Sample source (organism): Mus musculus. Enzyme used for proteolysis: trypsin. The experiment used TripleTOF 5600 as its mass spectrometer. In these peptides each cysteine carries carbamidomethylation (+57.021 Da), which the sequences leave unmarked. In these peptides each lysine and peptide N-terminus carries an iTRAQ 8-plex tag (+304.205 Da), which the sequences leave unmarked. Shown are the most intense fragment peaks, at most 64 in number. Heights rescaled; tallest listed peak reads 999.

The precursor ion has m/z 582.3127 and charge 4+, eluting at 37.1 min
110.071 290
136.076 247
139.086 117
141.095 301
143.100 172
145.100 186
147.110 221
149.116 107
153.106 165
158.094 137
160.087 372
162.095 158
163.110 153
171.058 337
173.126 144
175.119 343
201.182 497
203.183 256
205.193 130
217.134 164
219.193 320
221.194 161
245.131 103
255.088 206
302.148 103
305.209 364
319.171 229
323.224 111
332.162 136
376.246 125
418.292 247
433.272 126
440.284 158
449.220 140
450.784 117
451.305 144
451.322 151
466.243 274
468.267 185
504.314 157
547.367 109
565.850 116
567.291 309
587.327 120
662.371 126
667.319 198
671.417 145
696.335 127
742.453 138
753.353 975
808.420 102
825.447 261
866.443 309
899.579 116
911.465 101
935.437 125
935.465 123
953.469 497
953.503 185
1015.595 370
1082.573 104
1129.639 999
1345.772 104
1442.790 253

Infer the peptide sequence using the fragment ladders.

The precursor at m/z 582.3127 with charge 4+ has a neutral mass of 2325.222 Da.

y ions in order from the C-terminus, measured from water plus a proton (19.018):
y1 175.119: +156.101 = R
y3 319.171: +144.052 = perhaps G + S (order unknown)
y4 466.243: +147.072 = F
y5 567.291: +101.048 = T
y6 696.335: +129.044 = E
y7 753.353: +57.018 = G
y8 866.443: +113.090 = L/I
y9 953.469: +87.026 = S
Whole peptide (MH+) minus the last y ion: 1372.76 = a gap of unknown composition

b series, N-terminal residue first, counted from a proton (1.007):
b1 468.267: +467.260 = Y with the terminal +304.21
b3 1015.595: +547.328 = perhaps D + K(+304.21) (order unknown)
b4 1129.639: +114.044 = N

Between the cleavages of b 1129.639 and y 953.469, by the precursor mass: 244.13 = perhaps F + P, or L/I + M (order unknown)

These steps get as far as Y[gap 547.328]N[gap 244.13]SLGETF[gap 144.052]R, leaving the gaps open. Each L may be isoleucine.

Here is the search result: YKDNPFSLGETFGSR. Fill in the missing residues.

K[iTRAQ8plex]D weighs 547.327, for the gap of 547.328.
PF weighs 244.121, for the gap of 244.13.
GS weighs 144.053, for the gap of 144.052.
Peptide mass: 2325.221 Da (calculated).

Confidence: almost certain
Interpreted peaks:
y1 175.119
y3 319.171
y3++ 160.087
y4 466.243
y5 567.291
y6 696.335
y7 753.353
y8 866.443
y9 953.469
b1 468.267
b2++ 450.784
b3 1015.595
b4 1129.639
y1-NH3 158.094
y3-NH3 302.148
y4-NH3 449.220
y9-H2O 935.465
b7-H2O 1442.790
a1 440.284
int PFS 332.162
imm Y 136.076